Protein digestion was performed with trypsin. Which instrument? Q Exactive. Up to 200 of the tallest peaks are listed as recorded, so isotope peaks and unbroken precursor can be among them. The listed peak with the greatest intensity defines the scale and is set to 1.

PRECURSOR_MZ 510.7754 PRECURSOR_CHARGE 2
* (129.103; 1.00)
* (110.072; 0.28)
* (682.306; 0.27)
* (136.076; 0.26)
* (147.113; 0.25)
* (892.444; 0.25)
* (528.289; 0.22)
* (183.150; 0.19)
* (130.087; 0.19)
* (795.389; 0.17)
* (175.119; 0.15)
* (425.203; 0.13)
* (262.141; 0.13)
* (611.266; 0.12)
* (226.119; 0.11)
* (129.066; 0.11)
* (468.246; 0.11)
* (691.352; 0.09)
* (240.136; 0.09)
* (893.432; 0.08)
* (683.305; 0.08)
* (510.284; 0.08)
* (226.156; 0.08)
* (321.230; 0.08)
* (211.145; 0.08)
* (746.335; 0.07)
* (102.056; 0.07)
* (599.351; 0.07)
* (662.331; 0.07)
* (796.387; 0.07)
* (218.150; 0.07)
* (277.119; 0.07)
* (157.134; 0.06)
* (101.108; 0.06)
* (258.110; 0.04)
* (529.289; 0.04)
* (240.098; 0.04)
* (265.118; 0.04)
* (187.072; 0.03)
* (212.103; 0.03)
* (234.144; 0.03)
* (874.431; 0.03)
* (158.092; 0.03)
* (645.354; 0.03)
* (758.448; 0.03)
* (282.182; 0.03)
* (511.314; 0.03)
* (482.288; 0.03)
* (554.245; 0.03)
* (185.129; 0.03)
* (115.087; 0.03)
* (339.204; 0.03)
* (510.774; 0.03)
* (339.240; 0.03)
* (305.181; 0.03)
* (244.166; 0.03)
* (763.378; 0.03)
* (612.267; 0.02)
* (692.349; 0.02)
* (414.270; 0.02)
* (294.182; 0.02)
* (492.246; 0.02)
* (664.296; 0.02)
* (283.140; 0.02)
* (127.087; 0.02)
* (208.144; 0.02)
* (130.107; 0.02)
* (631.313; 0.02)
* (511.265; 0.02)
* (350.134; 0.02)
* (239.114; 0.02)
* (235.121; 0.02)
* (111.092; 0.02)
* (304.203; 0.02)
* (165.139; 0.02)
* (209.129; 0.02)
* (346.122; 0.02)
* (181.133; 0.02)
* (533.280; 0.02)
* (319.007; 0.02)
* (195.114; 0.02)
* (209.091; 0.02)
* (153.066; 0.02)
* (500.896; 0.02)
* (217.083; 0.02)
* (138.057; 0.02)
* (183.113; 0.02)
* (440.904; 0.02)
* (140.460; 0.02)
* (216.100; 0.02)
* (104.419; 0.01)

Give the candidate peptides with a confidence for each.
#1 KPLAGEYDK [high]

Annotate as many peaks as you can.
y1-H2O (129.10), y6 (682.31), imm. Y (136.08), y1 (147.11), y8 (892.44), y1-NH3 (130.09), y7 (795.39), y3 (425.20), y2 (262.14), y5 (611.27), int(PLAGE) (468.25), y6 iso1 (683.31), b2 (226.16), b3-H2O (321.23), imm. E (102.06), y7 iso1 (796.39), a1 (101.11), int(AGE) (258.11), int(AGE-H2O) (240.10), b8 (874.43), int(PLA) (282.18), y4 (554.25), int(PLAG) (339.20), p^2 (510.77), b3 (339.24), y5 iso1 (612.27), y6-H2O (664.30), b2-H2O (208.14), y1-H2O iso1 (130.11), int(PLAGEY) (631.31), int(GEY) (350.13), b2-NH3 (209.13)

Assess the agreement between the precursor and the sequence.
Calculated m/z 510.7717 implies an error of +7.3 ppm.